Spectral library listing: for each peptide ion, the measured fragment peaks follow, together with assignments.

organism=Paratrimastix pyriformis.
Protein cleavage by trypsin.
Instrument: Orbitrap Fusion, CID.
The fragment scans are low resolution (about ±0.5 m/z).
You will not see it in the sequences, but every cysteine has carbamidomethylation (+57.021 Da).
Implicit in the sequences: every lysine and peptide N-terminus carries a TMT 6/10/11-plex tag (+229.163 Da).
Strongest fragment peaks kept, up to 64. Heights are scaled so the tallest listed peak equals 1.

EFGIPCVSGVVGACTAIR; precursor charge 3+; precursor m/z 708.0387
mz 1374.88 intens 0.03 [b11]
mz 1275.76 intens 0.05 [b10]
mz 1176.62 intens 0.08 [b9]
mz 1119.59 intens 0.03 [b8]
mz 1090.68 intens 0.05 [y11]
mz 1032.62 intens 0.10 [b7]
mz 1003.55 intens 0.04 [y10]
mz 983.91 intens 0.03
mz 974.62 intens 0.24 [b17^2]
mz 946.48 intens 0.03 [y9]
mz 937.82 intens 0.06
mz 934.15 intens 0.04
mz 933.43 intens 0.05 [b6]
mz 918.16 intens 0.19 [b16^2]
mz 909.06 intens 0.55 [b16-H2O^2]
mz 847.64 intens 0.44 [y8]
mz 842.30 intens 0.03
mz 836.90 intens 0.04
mz 831.88 intens 0.06
mz 829.34 intens 0.03
mz 827.54 intens 0.07
mz 801.00 intens 0.04
mz 784.18 intens 0.03
mz 757.70 intens 0.03
mz 756.33 intens 0.11
mz 752.08 intens 0.20 [b13^2]
mz 748.50 intens 1.00 [y7]
mz 730.31 intens 0.05 [y7-H2O]
mz 724.07 intens 0.13 [y14^2]
mz 716.35 intens 0.08
mz 700.41 intens 0.04
mz 699.28 intens 0.15
mz 696.23 intens 0.12
mz 692.44 intens 0.06 [y6+i]
mz 691.32 intens 0.30 [y6]
mz 687.90 intens 0.76 [b11^2]
mz 678.27 intens 0.04
mz 677.40 intens 0.11 [b4+i]
mz 676.33 intens 0.77 [b4]
mz 674.89 intens 0.03
mz 673.71 intens 0.04
mz 671.67 intens 0.21
mz 638.40 intens 0.92 [b10^2]
mz 636.84 intens 0.05
mz 624.30 intens 0.05
mz 621.40 intens 0.03 [y5+i]
mz 620.26 intens 0.20 [y5]
mz 600.20 intens 0.07
mz 588.84 intens 0.05 [b9^2]
mz 579.80 intens 0.23 [b9-H2O^2]
mz 572.23 intens 0.05
mz 560.28 intens 0.07
mz 545.87 intens 0.04 [y11^2]
mz 516.75 intens 0.14 [b7^2]
mz 511.24 intens 0.04
mz 502.44 intens 0.03 [y10^2]
mz 483.19 intens 0.04
mz 471.35 intens 0.08
mz 460.25 intens 0.10 [y4]
mz 444.21 intens 0.03
mz 424.27 intens 0.05 [y8^2]
mz 376.32 intens 0.03
mz 359.25 intens 0.06
mz 288.27 intens 0.21 [y2]
Probability correct: 0.99

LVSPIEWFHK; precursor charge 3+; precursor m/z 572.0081
mz 1202.72 intens 0.07 [b8+i]
mz 1201.72 intens 0.17 [b8]
mz 1055.57 intens 0.03 [b7+i]
mz 1054.69 intens 0.16 [b7]
mz 868.74 intens 0.93 [b6]
mz 846.45 intens 0.12 [y4]
mz 781.16 intens 0.03
mz 780.23 intens 0.10
mz 778.60 intens 0.05
mz 740.53 intens 0.03 [b5+i]
mz 739.41 intens 0.24 [b5]
mz 733.17 intens 0.04
mz 686.30 intens 0.04 [y9^2]
mz 678.81 intens 0.09
mz 669.88 intens 0.29 [b9^2]
mz 661.35 intens 0.06 [y3+i]
mz 660.42 intens 0.25 [y3]
mz 655.81 intens 0.04
mz 636.82 intens 0.05 [y8^2]
mz 610.26 intens 0.04
mz 593.37 intens 0.05 [y7^2]
mz 587.87 intens 0.16
mz 566.01 intens 0.25 [parent-H2O^3]
mz 563.60 intens 0.07
mz 562.57 intens 0.05
mz 560.55 intens 0.07
mz 556.65 intens 0.04
mz 554.49 intens 0.05
mz 553.68 intens 0.03
mz 552.92 intens 0.04
mz 552.28 intens 0.08
mz 540.98 intens 0.04
mz 539.43 intens 0.10
mz 529.25 intens 0.18 [b3]
mz 528.06 intens 0.08 [b7^2]
mz 523.00 intens 0.06
mz 516.71 intens 0.07
mz 514.54 intens 0.08 [y2+i]
mz 513.38 intens 1.00 [y2]
mz 512.35 intens 0.05
mz 511.32 intens 0.09 [b3-H2O]
mz 495.21 intens 0.04
mz 489.07 intens 0.05
mz 488.21 intens 0.09 [y5^2]
mz 485.83 intens 0.05
mz 479.33 intens 0.08
mz 471.59 intens 0.06
mz 443.25 intens 0.06
mz 442.33 intens 0.08 [b2]
mz 434.79 intens 0.08 [b6^2]
mz 423.74 intens 0.29 [y4^2]
mz 415.14 intens 0.10
mz 410.23 intens 0.03
mz 377.10 intens 0.09 [y1+i]
mz 376.19 intens 0.65 [y1]
mz 359.27 intens 0.04 [y1-NH3]
mz 343.29 intens 0.04 [b1]
mz 330.79 intens 0.20 [y3^2]
mz 304.67 intens 0.03
mz 298.30 intens 0.04
mz 285.17 intens 0.04
mz 257.26 intens 0.35 [y2^2]
mz 248.14 intens 0.04
mz 230.16 intens 0.14
Probability correct: 0.99

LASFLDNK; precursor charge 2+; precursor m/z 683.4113
mz 1211.89 intens 0.14
mz 1210.73 intens 0.19
mz 1209.73 intens 0.11
mz 1208.78 intens 0.15
mz 1207.75 intens 0.14
mz 1193.69 intens 0.02
mz 1192.76 intens 0.01
mz 1191.73 intens 0.03
mz 1190.69 intens 0.03
mz 1136.83 intens 0.10
mz 1023.67 intens 0.38 [y7]
mz 1022.78 intens 0.01
mz 1008.50 intens 0.06
mz 1005.49 intens 0.01
mz 991.54 intens 0.05
mz 990.53 intens 0.04 [b7]
mz 953.65 intens 0.02 [y6+i]
mz 952.52 intens 0.25 [y6]
mz 934.38 intens 0.01
mz 893.45 intens 0.01
mz 884.52 intens 0.04
mz 883.40 intens 0.03
mz 876.55 intens 1.00 [b6]
mz 875.34 intens 0.01
mz 865.60 intens 0.14 [y5]
mz 858.52 intens 0.01 [b6-H2O]
mz 761.50 intens 0.14 [b5]
mz 733.46 intens 0.02
mz 719.52 intens 0.02 [y4+i]
mz 718.40 intens 0.15 [y4]
mz 701.46 intens 0.01
mz 674.62 intens 0.37 [parent-H2O^2]
mz 673.14 intens 0.01
mz 672.01 intens 0.02
mz 668.41 intens 0.02
mz 666.42 intens 0.02
mz 665.44 intens 0.02
mz 660.58 intens 0.03
mz 649.30 intens 0.01 [b4+i]
mz 648.34 intens 0.12 [b4]
mz 630.36 intens 0.05 [b4-H2O]
mz 620.35 intens 0.04 [a4]
mz 605.40 intens 0.20 [y3]
mz 604.31 intens 0.02
mz 599.76 intens 0.01
mz 588.26 intens 0.01
mz 587.35 intens 0.01
mz 542.95 intens 0.01
mz 502.21 intens 0.01 [b3+i]
mz 501.28 intens 0.13 [b3]
mz 491.37 intens 0.04 [y2+i]
mz 490.32 intens 0.95 [y2]
mz 489.24 intens 0.02
mz 483.26 intens 0.06 [b3-H2O]
mz 482.28 intens 0.04
mz 474.56 intens 0.01
mz 473.29 intens 0.12 [a3 or y2-NH3]
mz 472.21 intens 0.01
mz 414.25 intens 0.20 [b2]
mz 386.31 intens 0.04 [a2]
mz 376.34 intens 0.07 [y1]
mz 343.36 intens 0.21 [b1]
mz 315.33 intens 0.09 [a1]
mz 230.25 intens 0.20
Probability correct: 0.99

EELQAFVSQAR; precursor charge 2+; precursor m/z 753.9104
mz 1353.83 intens 0.25
mz 1352.78 intens 0.22
mz 1351.80 intens 0.19
mz 1350.81 intens 0.67
mz 1349.81 intens 0.67
mz 1348.76 intens 0.09
mz 1333.76 intens 0.19
mz 1332.74 intens 0.12 [b10]
mz 1278.73 intens 0.19
mz 1262.73 intens 0.10
mz 1244.75 intens 0.06 [b9-NH3]
mz 1150.59 intens 0.07
mz 1149.68 intens 0.47
mz 1148.63 intens 0.16 [y10]
mz 1134.80 intens 0.15
mz 1133.67 intens 0.06 [b8]
mz 1047.67 intens 0.50
mz 1046.62 intens 0.24 [b7]
mz 1020.64 intens 0.66
mz 1019.63 intens 0.30 [y9]
mz 948.59 intens 0.46
mz 947.51 intens 0.31 [b6]
mz 931.48 intens 0.06
mz 930.46 intens 0.06 [b6-NH3]
mz 920.49 intens 0.06
mz 907.63 intens 0.34
mz 906.50 intens 0.25 [y8]
mz 890.62 intens 0.05
mz 889.37 intens 0.06 [y8-NH3]
mz 801.43 intens 0.42
mz 800.45 intens 0.38 [b5]
mz 779.42 intens 0.30
mz 778.39 intens 0.28 [y7]
mz 746.40 intens 0.06
mz 745.43 intens 1.00
mz 739.30 intens 0.11
mz 736.65 intens 0.08
mz 733.22 intens 0.37
mz 731.49 intens 0.07
mz 730.39 intens 0.35
mz 729.38 intens 0.41 [b4]
mz 722.17 intens 0.06
mz 708.45 intens 0.18
mz 707.38 intens 0.20 [y6]
mz 701.50 intens 0.07 [a4]
mz 667.14 intens 0.08
mz 618.29 intens 0.06
mz 602.54 intens 0.14 [b3+i]
mz 601.35 intens 0.34 [b3]
mz 573.36 intens 0.08 [a3]
mz 561.23 intens 0.09
mz 560.26 intens 0.12 [y5]
mz 489.30 intens 0.27 [b2+i]
mz 488.35 intens 0.61 [b2]
mz 474.63 intens 0.11
mz 462.24 intens 0.06 [y4+i]
mz 461.20 intens 0.23 [y4]
mz 460.27 intens 0.13 [a2]
mz 444.28 intens 0.08 [y4-NH3]
mz 400.99 intens 0.13
mz 360.24 intens 0.07 [b1+i]
mz 359.25 intens 0.32 [b1]
mz 331.27 intens 0.14 [a1]
mz 230.23 intens 0.12
Probability correct: 0.99

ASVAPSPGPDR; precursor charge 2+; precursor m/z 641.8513
mz 1129.62 intens 0.03
mz 1128.59 intens 0.20
mz 1127.65 intens 0.14
mz 1126.65 intens 0.08
mz 1125.60 intens 0.21
mz 1124.68 intens 0.19
mz 1110.48 intens 0.03
mz 1109.40 intens 0.05
mz 1108.65 intens 0.23 [b10]
mz 1107.84 intens 0.05
mz 1053.46 intens 0.13
mz 1007.54 intens 0.07
mz 982.66 intens 0.25 [y10]
mz 938.45 intens 0.13
mz 936.52 intens 0.03
mz 896.71 intens 0.07 [y9+i]
mz 895.51 intens 0.09 [y9]
mz 851.42 intens 0.05
mz 796.35 intens 0.20 [y8]
mz 789.35 intens 0.06
mz 780.34 intens 0.04
mz 771.26 intens 0.04
mz 746.31 intens 0.03
mz 742.43 intens 0.36 [b6]
mz 725.30 intens 0.35 [y7]
mz 724.27 intens 0.03
mz 714.48 intens 0.05 [a6]
mz 707.17 intens 0.03
mz 688.34 intens 0.04
mz 673.14 intens 0.03
mz 655.17 intens 0.03
mz 632.97 intens 0.39 [parent-H2O^2]
mz 630.27 intens 0.05
mz 626.64 intens 0.13
mz 623.98 intens 0.15
mz 620.38 intens 1.00
mz 614.68 intens 0.03
mz 613.90 intens 0.03
mz 611.11 intens 0.14
mz 609.74 intens 0.13
mz 602.54 intens 0.04
mz 595.40 intens 0.03
mz 593.56 intens 0.03
mz 559.28 intens 0.05 [b4+i]
mz 558.30 intens 0.36 [b4]
mz 541.26 intens 0.12 [y5]
mz 530.31 intens 0.04 [a4]
mz 526.98 intens 0.05
mz 524.29 intens 0.12 [y5-NH3]
mz 507.45 intens 0.03
mz 487.29 intens 0.26 [b3]
mz 481.23 intens 0.04
mz 469.25 intens 0.05 [b3-H2O]
mz 459.41 intens 0.08 [a3]
mz 432.09 intens 0.03
mz 388.29 intens 0.15 [b2]
mz 386.81 intens 0.03
mz 370.27 intens 0.03
mz 367.15 intens 0.05
mz 360.30 intens 0.03 [a2]
mz 345.23 intens 0.07
mz 301.21 intens 0.10 [b1]
mz 273.24 intens 0.07 [a1]
mz 230.17 intens 0.12
Probability correct: 0.99